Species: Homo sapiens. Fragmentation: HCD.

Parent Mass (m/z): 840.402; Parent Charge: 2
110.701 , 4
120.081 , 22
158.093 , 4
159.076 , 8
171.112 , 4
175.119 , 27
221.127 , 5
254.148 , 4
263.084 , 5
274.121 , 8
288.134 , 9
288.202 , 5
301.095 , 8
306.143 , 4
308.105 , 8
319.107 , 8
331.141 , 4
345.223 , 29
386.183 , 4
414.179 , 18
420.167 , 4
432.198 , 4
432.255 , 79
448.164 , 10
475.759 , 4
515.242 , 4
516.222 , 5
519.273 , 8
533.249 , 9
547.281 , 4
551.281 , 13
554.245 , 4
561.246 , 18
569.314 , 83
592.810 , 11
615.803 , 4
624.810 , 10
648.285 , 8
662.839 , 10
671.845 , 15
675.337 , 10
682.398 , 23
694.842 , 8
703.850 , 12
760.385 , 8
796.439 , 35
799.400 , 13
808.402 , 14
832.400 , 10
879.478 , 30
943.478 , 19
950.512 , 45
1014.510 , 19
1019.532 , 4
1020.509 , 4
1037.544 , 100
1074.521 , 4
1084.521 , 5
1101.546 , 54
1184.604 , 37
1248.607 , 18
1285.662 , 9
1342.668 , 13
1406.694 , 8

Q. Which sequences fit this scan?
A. C[+57.0215]IGTFSAM[+15.9949]NLHSGLR, secure, 99%

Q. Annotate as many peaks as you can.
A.
- imm. F, 120.08
- y1-17, 158.09
- int(GT), 159.08
- int(IG), 171.11
- y1, 175.12
- b2, 274.12
- int(GTF-18), 288.13
- y2, 288.20
- int(GTF), 306.14
- b3, 331.14
- y3, 345.22
- b4-18, 414.18
- y4, 432.26
- y10-64^2, 519.27
- y10^2, 551.28
- b5-18, 561.25
- y5, 569.31
- y11-64^2, 592.81
- y11-18^2, 615.80
- y11^2, 624.81
- b6-18, 648.29
- y13-64^2, 671.85
- y12^2, 675.34
- y6, 682.40
- y13-18^2, 694.84
- y13^2, 703.85
- y14^2, 760.39
- y7, 796.44
- prec-64^2, 808.40
- y8-64, 879.48
- y8, 943.48
- y9-64, 950.51
- y9, 1014.51
- y10-64, 1037.54
- y10-17, 1084.52
- y10, 1101.55
- y11, 1248.61
- y12-64, 1285.66
- y13, 1406.69

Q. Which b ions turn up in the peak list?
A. b2 and b3.